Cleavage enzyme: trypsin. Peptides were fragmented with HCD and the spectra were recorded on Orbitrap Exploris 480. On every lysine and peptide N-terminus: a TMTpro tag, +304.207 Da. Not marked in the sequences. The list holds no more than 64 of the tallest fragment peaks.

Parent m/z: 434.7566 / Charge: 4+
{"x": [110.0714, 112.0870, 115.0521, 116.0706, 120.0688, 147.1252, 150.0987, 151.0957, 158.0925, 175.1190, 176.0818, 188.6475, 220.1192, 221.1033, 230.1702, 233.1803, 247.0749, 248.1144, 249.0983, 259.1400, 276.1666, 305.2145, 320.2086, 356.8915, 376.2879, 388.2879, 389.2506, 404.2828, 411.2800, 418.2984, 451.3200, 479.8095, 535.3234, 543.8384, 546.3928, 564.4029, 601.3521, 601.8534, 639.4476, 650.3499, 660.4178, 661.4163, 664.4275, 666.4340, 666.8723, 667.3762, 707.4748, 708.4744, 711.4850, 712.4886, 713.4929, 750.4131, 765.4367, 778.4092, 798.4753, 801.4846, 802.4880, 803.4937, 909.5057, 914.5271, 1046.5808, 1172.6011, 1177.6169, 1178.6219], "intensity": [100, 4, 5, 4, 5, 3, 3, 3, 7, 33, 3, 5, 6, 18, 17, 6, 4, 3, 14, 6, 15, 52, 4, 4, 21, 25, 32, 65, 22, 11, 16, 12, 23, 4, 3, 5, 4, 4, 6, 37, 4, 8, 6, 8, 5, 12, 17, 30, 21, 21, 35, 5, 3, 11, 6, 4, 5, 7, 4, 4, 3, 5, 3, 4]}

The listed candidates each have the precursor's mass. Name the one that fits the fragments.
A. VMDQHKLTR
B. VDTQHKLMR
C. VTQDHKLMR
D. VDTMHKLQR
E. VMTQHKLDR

Answer: A (VMDQHKLTR). b and y ion matches: 13 for A, 3 for B, 3 for C, 3 for D and 5 for E.

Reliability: secure, 99%
Fragment assignments:
110.0714  imm(H)
404.2828  b1
305.2145  intact tag
650.3499  b3
175.1190  y1
389.2506  y3
535.3234  b2
411.2800  y4++
376.2879  a1
276.1666  y2
479.8095  y5++
778.4092  b4
158.0925  y1-NH3
259.1400  y2-NH3
666.8723  y8++
750.4131  a4
543.8384  y6++
601.8534  y7++ iso1
112.0870  imm(R-NH3)
320.2086  y5+++
601.3521  y7++
247.0749  int. MD
546.3928  int. KL